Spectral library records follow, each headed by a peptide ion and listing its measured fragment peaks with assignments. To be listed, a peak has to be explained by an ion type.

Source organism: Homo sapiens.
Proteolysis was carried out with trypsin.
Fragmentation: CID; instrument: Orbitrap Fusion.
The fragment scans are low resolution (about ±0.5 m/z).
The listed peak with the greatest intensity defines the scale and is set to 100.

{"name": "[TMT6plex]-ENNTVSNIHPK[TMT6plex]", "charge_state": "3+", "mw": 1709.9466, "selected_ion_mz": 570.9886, "data": [[376.24, 13, "y1"], [385.46, 15, "b5-H2O(2+)"], [394.22, 11, "b5(2+)"], [473.37, 100, "y2 or b2"], [512.66, 11, "y7(2+)"], [559.26, 58, "a3"], [610.55, 16, "y3"], [619.70, 31, "b9(2+) or y9(2+)"], [659.40, 12, "b10-H2O(2+)"], [787.49, 7, "b5"], [1101.62, 24, "b8"], [1102.63, 16, "b8 13C"]]}
Conf.: 99%